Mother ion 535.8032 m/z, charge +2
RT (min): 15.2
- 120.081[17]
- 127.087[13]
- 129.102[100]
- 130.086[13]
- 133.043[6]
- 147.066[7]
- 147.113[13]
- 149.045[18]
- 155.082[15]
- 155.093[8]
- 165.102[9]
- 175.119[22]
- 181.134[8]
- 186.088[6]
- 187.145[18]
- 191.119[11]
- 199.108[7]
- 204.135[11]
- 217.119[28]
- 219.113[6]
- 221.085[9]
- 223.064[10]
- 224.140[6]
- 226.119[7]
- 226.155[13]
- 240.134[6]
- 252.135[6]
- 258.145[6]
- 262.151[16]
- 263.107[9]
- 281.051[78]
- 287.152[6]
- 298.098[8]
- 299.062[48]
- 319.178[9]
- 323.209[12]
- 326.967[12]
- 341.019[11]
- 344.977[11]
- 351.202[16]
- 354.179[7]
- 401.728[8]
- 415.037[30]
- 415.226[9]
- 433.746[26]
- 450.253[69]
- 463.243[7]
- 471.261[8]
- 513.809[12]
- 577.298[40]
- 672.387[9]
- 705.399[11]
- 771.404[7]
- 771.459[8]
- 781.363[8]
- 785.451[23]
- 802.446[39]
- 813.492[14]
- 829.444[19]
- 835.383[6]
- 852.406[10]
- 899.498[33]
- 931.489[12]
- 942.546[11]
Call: [+43.0058]-KPPKPEFGK
P(correct): 99%
PTMs: carbamylation on the N-terminus
Formula: C50H79N13O13
Share of listed intensity explained: 37%
From protein: PML-RARA-regulated adapter molecule 1 (PRAM1, Q96QH2)
Position in protein: 35-43
Measured neutral mass: 1069.592 Da
Order not fixed by the main ion series: P5-E6
Peak annotations:
147.11: y1
204.14: y2
351.20: y3
577.30: y5
705.40: y6
802.45: y7
401.73: y7²⁺
899.50: y8
450.25: y8²⁺
129.10: y1-H2O
130.09: y1-NH3
252.14: b2-NH3
323.21: internal-PPK
120.08: imm(F)

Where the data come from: The sample was obtained from Homo sapiens. Recorded for this sample: clinical group: histologically normal; time: adult; material: monocytes; extract: basic reversed-phase peptide fractionation; method: basic reversed-phase fractionation, LTQ Orbitrap Elite; fraction: 23. For digestion, trypsin was used. MS2 fragmentation method: HCD.